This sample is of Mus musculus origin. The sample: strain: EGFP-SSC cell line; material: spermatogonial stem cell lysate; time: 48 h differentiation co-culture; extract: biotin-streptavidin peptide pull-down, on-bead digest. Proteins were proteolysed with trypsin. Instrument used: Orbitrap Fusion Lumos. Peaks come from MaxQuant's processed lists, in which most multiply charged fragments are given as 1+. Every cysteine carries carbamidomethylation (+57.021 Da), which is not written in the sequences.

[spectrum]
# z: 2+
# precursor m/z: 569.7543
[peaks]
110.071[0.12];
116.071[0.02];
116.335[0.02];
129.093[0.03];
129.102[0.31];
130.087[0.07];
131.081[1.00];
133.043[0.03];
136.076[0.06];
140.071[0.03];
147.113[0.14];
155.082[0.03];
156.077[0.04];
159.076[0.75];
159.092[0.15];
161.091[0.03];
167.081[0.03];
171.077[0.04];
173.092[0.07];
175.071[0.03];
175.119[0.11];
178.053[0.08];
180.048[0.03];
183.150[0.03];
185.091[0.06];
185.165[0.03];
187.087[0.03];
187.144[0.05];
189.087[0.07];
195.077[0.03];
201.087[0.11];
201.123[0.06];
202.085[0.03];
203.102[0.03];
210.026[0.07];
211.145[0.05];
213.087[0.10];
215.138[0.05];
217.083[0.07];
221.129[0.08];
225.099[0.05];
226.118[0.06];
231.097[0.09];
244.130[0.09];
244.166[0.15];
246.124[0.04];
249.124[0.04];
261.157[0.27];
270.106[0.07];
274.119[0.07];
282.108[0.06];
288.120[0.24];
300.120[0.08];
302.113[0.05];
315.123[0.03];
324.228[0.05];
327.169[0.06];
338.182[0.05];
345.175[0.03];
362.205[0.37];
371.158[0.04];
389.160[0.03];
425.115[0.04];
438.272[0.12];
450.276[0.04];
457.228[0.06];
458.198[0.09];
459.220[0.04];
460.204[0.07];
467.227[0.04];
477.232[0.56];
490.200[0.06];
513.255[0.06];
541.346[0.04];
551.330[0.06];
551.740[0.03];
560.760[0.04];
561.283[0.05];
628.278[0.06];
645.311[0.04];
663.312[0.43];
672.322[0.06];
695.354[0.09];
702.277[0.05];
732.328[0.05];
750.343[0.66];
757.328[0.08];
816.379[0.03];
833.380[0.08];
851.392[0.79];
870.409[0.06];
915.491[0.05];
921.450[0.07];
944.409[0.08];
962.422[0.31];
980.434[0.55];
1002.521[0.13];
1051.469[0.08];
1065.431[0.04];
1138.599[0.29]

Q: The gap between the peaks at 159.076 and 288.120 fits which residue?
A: The match is glutamate (E): gap 129.044, residue mass 129.043.

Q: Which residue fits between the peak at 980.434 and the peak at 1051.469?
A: The spacing comes out at 71.035. That corresponds to alanine (A), residue mass 71.037.

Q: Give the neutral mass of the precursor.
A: From (m/z − 1.00728) × 2 we get 1137.494 Da.

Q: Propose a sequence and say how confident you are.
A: SAETSWDTNK
Confidence: 0.99

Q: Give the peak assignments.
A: 129.102 y1-18; 130.087 y1-17; 131.081 a2; 147.113 y1; 159.076 b2; 159.092 imm. W; 161.091 int TS-28; 171.077 int TS-18; 173.092 int AE-28; 189.087 int TS; 201.087 int AE; 203.102 int ET-28; 213.087 int ET-18; 217.083 int DT; 231.097 int ET; 244.130 y2-17; 246.124 int SW-28; 261.157 y2; 270.106 b3-18; 274.119 int SW; 288.120 b3; 302.113 int WD; 345.175 y3-17; 362.205 y3; 371.158 b4-18; 459.220 y4-18; 460.204 y4-17; 477.232 y4; 663.312 y5; 732.328 y6-18; 750.343 y6; 833.380 y7-18; 851.392 y7; 962.422 y8-18; 980.434 y8; 1051.469 y9

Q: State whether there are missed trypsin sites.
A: Missed sites: 0.